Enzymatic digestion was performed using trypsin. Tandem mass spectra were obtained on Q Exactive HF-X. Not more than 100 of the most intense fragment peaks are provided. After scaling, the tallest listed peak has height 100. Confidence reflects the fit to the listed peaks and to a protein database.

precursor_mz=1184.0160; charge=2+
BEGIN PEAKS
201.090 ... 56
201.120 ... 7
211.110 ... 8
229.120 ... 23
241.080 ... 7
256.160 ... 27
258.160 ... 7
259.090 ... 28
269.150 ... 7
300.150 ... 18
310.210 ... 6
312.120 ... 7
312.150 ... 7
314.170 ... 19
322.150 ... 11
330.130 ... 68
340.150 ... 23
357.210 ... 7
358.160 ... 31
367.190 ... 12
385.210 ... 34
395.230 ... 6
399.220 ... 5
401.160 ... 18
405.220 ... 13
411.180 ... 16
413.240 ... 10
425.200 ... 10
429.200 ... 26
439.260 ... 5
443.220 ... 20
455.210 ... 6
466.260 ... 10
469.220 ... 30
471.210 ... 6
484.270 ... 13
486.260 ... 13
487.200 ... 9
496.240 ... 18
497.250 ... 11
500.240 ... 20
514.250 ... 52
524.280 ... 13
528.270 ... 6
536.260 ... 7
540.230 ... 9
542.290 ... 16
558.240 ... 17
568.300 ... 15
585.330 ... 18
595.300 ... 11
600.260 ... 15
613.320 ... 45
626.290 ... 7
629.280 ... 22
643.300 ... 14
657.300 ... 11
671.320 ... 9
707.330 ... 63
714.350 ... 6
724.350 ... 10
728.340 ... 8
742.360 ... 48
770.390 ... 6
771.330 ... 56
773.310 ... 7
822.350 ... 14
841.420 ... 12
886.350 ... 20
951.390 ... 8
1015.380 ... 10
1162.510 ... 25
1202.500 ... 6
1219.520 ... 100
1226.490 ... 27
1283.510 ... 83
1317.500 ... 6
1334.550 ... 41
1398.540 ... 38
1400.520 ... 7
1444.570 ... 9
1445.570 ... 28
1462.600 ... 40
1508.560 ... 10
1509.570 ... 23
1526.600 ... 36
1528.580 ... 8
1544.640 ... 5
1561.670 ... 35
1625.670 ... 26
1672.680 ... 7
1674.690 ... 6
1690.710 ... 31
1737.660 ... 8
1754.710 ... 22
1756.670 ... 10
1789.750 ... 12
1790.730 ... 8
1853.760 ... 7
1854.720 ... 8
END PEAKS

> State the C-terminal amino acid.
The residue is arginine (R).

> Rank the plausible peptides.
ALAEEVEVQDGPNEDGNMFM[Oxidation]R, probability 0.98

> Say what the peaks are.
internal AEE-H2O	312.120
internal LAE	314.170
y2	322.150
internal AEE	330.130
internal EEV-H2O	340.150
a4	357.210
internal EEV	358.160
b4	385.210
internal AEEV	429.200
y3	469.220
internal EEVE	487.200
b5-H2O	496.240
b5	514.250
y4-CH4SO	536.260
b6-H2O	595.300
y4	600.260
b6	613.320
y6-CH4SO	707.330
b7-H2O	724.350
b7	742.360
y6	771.330
y7-CH4SO	822.350
b8	841.420
y7	886.350
y8-CH4SO	951.390
y8	1015.380
y11-CH4SO	1219.520
y10	1226.490
y11	1283.510
y12	1398.540
y13-CH4SO	1462.600
y13-H2O	1508.560
y13-NH3	1509.570
y13	1526.600
y14-CH4SO	1561.670
y14	1625.670
y15-CH4SO	1690.710
y15-NH3	1737.660
y15	1754.710
y16	1853.760

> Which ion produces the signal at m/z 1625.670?
The peak at m/z 1625.670 is the ion y14, which here means the last 14 residues (VQDGPNEDGNMFMR), charge 1+.

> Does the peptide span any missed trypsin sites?
No missed sites.